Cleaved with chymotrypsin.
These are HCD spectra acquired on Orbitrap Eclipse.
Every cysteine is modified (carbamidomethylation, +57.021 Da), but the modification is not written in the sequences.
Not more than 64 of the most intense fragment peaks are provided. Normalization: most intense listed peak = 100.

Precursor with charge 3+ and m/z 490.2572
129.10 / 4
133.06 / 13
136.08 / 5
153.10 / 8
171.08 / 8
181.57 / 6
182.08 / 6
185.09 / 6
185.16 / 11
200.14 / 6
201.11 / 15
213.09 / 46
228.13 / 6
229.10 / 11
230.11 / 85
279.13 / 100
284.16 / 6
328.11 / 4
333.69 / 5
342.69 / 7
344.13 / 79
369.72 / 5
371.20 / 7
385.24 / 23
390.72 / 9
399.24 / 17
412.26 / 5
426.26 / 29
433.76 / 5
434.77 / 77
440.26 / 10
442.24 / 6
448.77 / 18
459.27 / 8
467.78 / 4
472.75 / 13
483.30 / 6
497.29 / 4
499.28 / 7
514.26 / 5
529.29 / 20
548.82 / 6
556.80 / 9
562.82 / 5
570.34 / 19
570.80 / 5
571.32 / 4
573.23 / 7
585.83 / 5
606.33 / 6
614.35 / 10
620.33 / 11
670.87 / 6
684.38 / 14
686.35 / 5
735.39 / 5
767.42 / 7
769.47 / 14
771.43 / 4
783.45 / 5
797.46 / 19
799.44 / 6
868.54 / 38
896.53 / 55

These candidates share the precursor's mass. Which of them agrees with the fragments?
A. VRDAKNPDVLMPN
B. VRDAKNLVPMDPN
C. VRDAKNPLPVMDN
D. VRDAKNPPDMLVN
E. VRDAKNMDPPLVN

B. Matched b and y ions per candidate: 8 for A, 15 for B, 6 for C, 6 for D and 7 for E.

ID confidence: 0.99
Fragment matches: 133.06 -> y1 | 213.09 -> y2-NH3 | 230.11 -> y2 | 328.11 -> y3-NH3 | 333.69 -> b6-H2O++ | 342.69 -> b6++ | 344.13 -> int PMD | 371.20 -> b3 | 390.72 -> b7-NH3++ | 399.24 -> b7++ | 440.26 -> b8-NH3++ | 442.24 -> b4 | 448.77 -> b8++ | 497.29 -> b9++ | 562.82 -> b10++ | 570.34 -> b5 | 573.23 -> y5 | 620.33 -> b11++ | 684.38 -> b6 | 769.47 -> a7 | 797.46 -> b7 | 868.54 -> a8 | 896.53 -> b8